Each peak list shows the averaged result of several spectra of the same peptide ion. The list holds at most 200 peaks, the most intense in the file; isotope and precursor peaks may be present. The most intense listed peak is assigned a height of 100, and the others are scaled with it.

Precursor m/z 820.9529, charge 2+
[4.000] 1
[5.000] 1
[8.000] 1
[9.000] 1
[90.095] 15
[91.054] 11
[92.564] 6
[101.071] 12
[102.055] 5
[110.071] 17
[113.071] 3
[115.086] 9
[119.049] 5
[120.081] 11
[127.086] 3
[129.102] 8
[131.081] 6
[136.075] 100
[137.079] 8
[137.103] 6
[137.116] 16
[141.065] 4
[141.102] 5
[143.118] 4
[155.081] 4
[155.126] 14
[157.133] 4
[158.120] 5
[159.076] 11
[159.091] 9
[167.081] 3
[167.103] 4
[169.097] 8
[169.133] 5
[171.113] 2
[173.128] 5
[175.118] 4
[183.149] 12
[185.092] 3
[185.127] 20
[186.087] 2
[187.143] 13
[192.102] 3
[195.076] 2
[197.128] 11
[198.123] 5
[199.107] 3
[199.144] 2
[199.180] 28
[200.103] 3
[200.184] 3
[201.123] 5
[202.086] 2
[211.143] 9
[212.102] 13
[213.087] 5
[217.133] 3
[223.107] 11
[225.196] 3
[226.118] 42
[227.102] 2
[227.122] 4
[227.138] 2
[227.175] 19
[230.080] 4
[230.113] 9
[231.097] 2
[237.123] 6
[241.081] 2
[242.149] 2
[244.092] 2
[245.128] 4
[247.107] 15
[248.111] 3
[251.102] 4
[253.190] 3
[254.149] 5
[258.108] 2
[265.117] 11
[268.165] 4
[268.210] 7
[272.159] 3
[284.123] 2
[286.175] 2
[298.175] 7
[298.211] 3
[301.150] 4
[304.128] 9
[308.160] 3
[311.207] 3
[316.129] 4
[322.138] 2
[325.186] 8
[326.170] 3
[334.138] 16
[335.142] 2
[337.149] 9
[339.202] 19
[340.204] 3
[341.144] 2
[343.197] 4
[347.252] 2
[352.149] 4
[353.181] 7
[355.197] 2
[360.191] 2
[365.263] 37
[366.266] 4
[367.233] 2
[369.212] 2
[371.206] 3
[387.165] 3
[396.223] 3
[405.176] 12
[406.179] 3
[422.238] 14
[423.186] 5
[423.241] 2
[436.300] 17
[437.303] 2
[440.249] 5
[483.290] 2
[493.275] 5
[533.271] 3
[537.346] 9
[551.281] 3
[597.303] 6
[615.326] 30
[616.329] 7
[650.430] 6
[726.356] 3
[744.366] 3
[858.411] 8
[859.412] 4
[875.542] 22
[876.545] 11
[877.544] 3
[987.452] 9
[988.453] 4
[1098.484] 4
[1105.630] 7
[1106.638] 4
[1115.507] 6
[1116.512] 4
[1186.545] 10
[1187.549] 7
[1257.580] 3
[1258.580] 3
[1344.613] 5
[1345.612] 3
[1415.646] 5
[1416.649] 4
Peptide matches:
1) ASYTLTEPQLTAPLK[Label:13C(6)15N(2)] (0.99)
Theoretical neutral mass: 1639.8912 Da; Share of listed intensity explained: 37%; Source protein: D-alanyl-D-alanine carboxypeptidase DacC (dacC, P08506); Location: 332-346; Taxon: Escherichia coli; Stretches of unproven order: A1-S2, T6-E7, P8-Q9
Matched peaks: immonium Q (101.071), immonium E (102.055), a(2) (131.081), immonium Y (136.075), immonium Y M+1 (137.079), y(1)-H2O (137.116), b(2)-H2O (141.065), y(1) (155.126), b(2) (159.076), internal-LTA-H2O (268.165), y(2) (268.210), internal-LTA (286.175), b(3)-H2O (304.128), b(3) (322.138), internal-QLT-H2O (325.186), internal-SYT-H2O (334.138), internal-SYT-H2O M+1 (335.142), internal-PQL (339.202), internal-PQL M+1 (340.204), internal-QLT (343.197), y(3)-H2O (347.252), internal-SYT (352.149), y(3) (365.263), y(3) M+1 (366.266), b(4)-H2O (405.176), b(4)-H2O M+1 (406.179), b(4) (423.186), y(4) (436.300), y(4) M+1 (437.303), internal-PQLT (440.249), y(5) (537.346), y(6) (650.430), y(8) (875.542), y(8) M+1 (876.545), y(8) M+2 (877.544), y(10) (1105.630), y(10) M+1 (1106.638)

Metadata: The material is from Escherichia coli. Fragmentation by HCD.